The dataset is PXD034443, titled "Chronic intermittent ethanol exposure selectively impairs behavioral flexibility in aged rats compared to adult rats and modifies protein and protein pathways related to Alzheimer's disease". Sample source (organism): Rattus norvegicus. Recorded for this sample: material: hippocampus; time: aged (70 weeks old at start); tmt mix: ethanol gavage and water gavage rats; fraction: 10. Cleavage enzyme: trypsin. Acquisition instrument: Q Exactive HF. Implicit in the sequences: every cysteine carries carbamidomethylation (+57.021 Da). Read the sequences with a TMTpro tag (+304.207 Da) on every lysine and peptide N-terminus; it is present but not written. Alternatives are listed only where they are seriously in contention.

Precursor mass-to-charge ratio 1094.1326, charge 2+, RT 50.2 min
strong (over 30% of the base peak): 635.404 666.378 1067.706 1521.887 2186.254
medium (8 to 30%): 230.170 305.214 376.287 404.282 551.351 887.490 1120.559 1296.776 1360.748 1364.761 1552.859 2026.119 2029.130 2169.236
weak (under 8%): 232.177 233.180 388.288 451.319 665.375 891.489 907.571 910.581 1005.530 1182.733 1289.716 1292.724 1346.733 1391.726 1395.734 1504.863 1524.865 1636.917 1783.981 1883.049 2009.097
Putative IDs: {"VFDPQNDKPSK": "99%"}
PTMs: only the fixed ones
Calculated monoisotopic mass: 2186.2517 Da
Bond coverage: 8 of 10
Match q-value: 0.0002
Observed mass: 2186.251 Da
Fragment matches: 305.21 = tag ion; 376.29 = a1; 404.28 = b1; 451.32 = y1; 551.35 = b2; 635.40 = y3; 666.38 = b3; 887.49 = internal-PQNDK; 891.49 = b5; 1005.53 = b6; 1067.71 = y4; 1120.56 = b7; 1182.73 = y5; 1296.78 = y6; 1504.86 = y8-NH3; 1521.89 = y8; 1524.87 = a8; 1552.86 = b8; 1636.92 = y9; 1783.98 = y10